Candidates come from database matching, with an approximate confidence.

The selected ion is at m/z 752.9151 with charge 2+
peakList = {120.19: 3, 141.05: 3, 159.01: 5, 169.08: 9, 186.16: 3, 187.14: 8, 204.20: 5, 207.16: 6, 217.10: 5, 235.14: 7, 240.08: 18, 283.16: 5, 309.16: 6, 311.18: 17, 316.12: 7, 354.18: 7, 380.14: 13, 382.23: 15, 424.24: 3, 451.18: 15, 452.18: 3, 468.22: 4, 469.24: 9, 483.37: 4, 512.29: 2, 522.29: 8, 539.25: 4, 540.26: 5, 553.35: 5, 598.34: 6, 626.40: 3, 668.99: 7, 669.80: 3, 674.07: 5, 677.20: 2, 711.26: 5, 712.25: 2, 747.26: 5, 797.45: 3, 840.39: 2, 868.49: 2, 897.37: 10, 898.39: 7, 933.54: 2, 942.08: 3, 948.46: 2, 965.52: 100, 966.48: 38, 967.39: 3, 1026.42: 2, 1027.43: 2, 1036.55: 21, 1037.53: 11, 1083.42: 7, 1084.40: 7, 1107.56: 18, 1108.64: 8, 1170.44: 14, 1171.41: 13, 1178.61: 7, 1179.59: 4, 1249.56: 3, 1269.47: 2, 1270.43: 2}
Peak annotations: 598.34 = y6+, 797.45 = y8+, 868.49 = y9+, 965.52 = y10+, 1036.55 = y11+, 1107.56 = y12+, 1178.61 = y13+, 159.01 = b2+, 469.24 = b6+, 540.26 = b7+, 948.46 = y10-NH3+, 141.05 = b2-H2O+, 309.16 = b4-H2O+, 380.14 = b5-H2O+, 451.18 = b6-H2O+, 522.29 = b7-H2O+, 512.29 = a7+, 966.48 = y10+ 13C, 1037.53 = y11+ 13C, 1108.64 = y12+ 13C, 1179.59 = y13+ 13C
Match: SAPAAAAPAAQPALAAR (99%)
Calculated mass: 1503.8158 Da | Share of listed intensity explained: 54% | Bonds covered: 8 of 16 | Neutral mass: 1503.816 Da | Cleavage: one end was not made by the enzyme

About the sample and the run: The peptides result from digestion with trypsin. Spectra were acquired by HCD fragmentation; the instrument was Orbitrap Fusion. Low-resolution MS/MS; allow 0.5 m/z on fragment masses.